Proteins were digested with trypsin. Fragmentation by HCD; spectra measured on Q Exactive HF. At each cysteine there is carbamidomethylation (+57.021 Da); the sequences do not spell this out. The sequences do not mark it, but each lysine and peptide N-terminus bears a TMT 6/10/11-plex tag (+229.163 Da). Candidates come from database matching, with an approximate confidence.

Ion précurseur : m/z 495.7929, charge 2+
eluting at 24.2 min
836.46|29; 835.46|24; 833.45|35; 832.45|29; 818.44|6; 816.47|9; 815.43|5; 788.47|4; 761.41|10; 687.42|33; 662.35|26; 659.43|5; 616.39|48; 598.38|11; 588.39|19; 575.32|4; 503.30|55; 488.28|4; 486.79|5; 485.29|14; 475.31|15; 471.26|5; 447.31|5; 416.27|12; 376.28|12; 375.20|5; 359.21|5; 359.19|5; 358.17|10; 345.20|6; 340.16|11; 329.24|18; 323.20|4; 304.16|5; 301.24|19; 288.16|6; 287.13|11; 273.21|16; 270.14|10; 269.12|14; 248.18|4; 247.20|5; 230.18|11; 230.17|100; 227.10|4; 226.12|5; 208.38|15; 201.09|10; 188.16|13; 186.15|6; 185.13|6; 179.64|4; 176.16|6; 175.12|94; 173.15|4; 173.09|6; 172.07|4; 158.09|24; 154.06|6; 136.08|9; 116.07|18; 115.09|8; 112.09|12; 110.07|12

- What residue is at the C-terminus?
  Arginine, written R.

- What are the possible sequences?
  VSSLAER (very high, 99%)

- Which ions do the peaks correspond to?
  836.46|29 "n/a"; 835.46|24 "n/a"; 833.45|35 "n/a"; 832.45|29 "n/a"; 818.44|6 "n/a"; 816.47|9 "b6"; 815.43|5 "n/a"; 788.47|4 "a6"; 761.41|10 "n/a"; 687.42|33 "b5"; 662.35|26 "y6"; 659.43|5 "a5"; 616.39|48 "b4"; 598.38|11 "b4-H2O"; 588.39|19 "a4"; 575.32|4 "y5"; 503.30|55 "b3"; 488.28|4 "y4"; 486.79|5 "parent-H2O^2+"; 485.29|14 "b3-H2O"; 475.31|15 "a3"; 471.26|5 "y4-NH3"; 447.31|5 "n/a"; 416.27|12 "b2"; 376.28|12 "n/a"; 375.20|5 "y3"; 359.21|5 "n/a"; 359.19|5 "int(SSLA)"; 358.17|10 "y3-NH3"; 345.20|6 "n/a"; 340.16|11 "n/a"; 329.24|18 "b1"; 323.20|4 "n/a"; 304.16|5 "y2"; 301.24|19 "a1"; 288.16|6 "int(SSL)"; 287.13|11 "y2-NH3"; 273.21|16 "n/a"; 270.14|10 "int(SSL-H2O)"; 269.12|14 "n/a"; 248.18|4 "n/a"; 247.20|5 "n/a"; 230.18|11 "n/a"; 230.17|100 "cleaved tag"; 227.10|4 "n/a"; 226.12|5 "n/a"; 208.38|15 "n/a"; 201.09|10 "int(AE)"; 188.16|13 "n/a"; 186.15|6 "n/a"; 185.13|6 "int(LA)"; 179.64|4 "n/a"; 176.16|6 "n/a"; 175.12|94 "y1"; 173.15|4 "n/a"; 173.09|6 "int(AE-CO)"; 172.07|4 "n/a"; 158.09|24 "y1-NH3"; 154.06|6 "n/a"; 136.08|9 "n/a"; 116.07|18 "n/a"; 115.09|8 "n/a"; 112.09|12 "Imm-R-NH3"; 110.07|12 "n/a"

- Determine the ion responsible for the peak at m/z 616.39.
  The peak at m/z 616.39 comes from b4, that is, the first 4 residues (VSSL), charge 1+.

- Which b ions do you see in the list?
  b1, b2, b3, b4, b5 and b6.